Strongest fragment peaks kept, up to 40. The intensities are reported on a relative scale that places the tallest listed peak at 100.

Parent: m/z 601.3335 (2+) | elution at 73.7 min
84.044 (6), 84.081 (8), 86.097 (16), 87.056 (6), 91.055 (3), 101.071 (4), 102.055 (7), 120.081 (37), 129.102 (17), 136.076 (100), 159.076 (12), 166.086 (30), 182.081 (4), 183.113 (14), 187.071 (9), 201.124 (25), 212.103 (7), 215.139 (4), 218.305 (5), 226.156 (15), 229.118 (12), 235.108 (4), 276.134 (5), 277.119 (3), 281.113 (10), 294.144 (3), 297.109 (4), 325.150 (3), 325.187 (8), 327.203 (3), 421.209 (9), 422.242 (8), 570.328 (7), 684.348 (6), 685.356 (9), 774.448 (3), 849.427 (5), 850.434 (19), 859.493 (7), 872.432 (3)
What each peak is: imm. E-H2O at 84.044, imm. K-NH3 at 84.081, imm. L/I at 86.097, imm. N at 87.056, imm. Q at 101.071, a1 at 102.055, imm. F at 120.081, y1 at 166.086, a2 at 201.124, b2 at 229.118, y2-H2O at 276.134, y2-NH3 at 277.119, y2 at 294.144, b3-H2O at 325.150, internal PNL at 325.187, y3 at 422.242, y7 at 859.493
Candidate sequences: {"EVNPNLIKQF": "99%"}
PTMs: none
Calculated monoisotopic mass: 1200.6503 Da
Matched intensity: 41%
Bond coverage: 5 of 9
Protein's organism: Homo sapiens
Residues whose order the peaks leave open: E1-V2, P4-I7

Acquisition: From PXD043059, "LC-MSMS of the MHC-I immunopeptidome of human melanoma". Origin (species): Homo sapiens. Sample details: extract: MHC class I immunoprecipitated peptides. No protease step here; the peptides were measured undigested. Acquisition instrument: orbitrap.